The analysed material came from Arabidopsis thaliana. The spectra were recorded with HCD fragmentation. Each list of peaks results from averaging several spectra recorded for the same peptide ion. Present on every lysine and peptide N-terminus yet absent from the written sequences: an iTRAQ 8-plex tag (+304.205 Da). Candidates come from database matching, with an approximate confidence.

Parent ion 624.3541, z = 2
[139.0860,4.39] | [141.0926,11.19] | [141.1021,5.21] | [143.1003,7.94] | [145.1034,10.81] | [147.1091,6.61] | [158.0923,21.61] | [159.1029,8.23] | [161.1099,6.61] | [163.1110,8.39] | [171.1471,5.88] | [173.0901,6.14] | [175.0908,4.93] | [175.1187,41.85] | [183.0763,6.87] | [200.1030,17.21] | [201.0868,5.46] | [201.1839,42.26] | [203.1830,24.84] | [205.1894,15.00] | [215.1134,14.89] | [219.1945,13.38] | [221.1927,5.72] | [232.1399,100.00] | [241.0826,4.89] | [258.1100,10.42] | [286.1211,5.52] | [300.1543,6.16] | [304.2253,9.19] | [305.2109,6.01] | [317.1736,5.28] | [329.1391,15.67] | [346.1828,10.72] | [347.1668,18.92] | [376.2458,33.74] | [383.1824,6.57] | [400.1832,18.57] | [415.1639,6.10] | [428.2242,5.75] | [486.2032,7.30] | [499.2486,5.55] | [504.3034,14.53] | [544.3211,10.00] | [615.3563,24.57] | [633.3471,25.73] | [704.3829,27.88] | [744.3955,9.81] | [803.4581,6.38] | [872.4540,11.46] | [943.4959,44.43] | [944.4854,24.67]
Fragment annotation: y1 = 175.1187, y2 = 232.1399, y3 = 346.1828, y5 = 544.3211, y6 = 615.3563, y7 = 744.3955, y8 = 872.4540, b1 = 376.2458, b2 = 504.3034, b3 = 633.3471, b4 = 704.3829, b5 = 803.4581, y1-NH3 = 158.0923, y2-NH3 = 215.1134, y4-NH3 = 428.2242, int. EA-CO = 173.0901, int. EA-H2O = 183.0763, int. EA = 201.0868, int. QE = 258.1100, int. EAV = 300.1543, int. QEA = 329.1391, whole tag = 305.2109
Peptide call: AQEAVVNGR
Confidence in the match: 99%
Modified residues: only the fixed ones
Formula: C45[13C]7H90N17[15N]O17
Calculated mass: 1246.6937 Da
Backbone bonds with an ion: 8 of 8
From protein: ATP synthase gamma chain 1, chloroplastic (ATPC1, Q01908)
Organism: Arabidopsis thaliana
Order not shown by the fragments: none